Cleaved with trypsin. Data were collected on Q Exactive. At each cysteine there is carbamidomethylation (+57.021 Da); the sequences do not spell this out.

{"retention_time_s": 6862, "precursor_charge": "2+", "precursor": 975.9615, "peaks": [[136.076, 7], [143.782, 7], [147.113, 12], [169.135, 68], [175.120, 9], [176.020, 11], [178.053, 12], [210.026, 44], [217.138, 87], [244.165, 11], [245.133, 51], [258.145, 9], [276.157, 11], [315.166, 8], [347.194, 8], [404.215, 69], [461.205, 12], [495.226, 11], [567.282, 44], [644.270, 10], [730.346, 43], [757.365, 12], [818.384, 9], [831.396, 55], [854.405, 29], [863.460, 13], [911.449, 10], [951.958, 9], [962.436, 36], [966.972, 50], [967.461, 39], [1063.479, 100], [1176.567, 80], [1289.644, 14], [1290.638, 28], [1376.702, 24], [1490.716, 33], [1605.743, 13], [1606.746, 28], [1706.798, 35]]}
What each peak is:
147.113	y1 +K
276.157	y2 +E
347.194	y3 +A
404.215	y4 +G
567.282	y5 +Y
730.346	y6 +Y
831.396	y7 +T
962.436	y8 +M
1063.479	y9 +T
1176.567	y10 +L
1289.644	y11 +L
1376.702	y12 +S
1490.716	y14 +GG
1605.743	y15 +D
1706.798	y16 +T
245.133	b2 +LM
461.205	b4 +TD
258.145	y2-H2O
644.270	b7-H2O
757.365	b8-H2O
217.138	a2
966.972	precursor-H2O²⁺
967.461	precursor-NH3²⁺
315.166	internal GGSL
136.076	imm Y
Best candidate: LMTDGGSLLTMTYYGAEK
Match confidence: 0.99
Elemental formula: C85H135N19O29S2
Theoretical neutral mass: 1949.9115 Da
Error: -1.5 ppm
Bond coverage: 15 of 17
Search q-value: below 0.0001
Measured neutral mass: 1949.908 Da
Residues the ladder does not order: L1-M2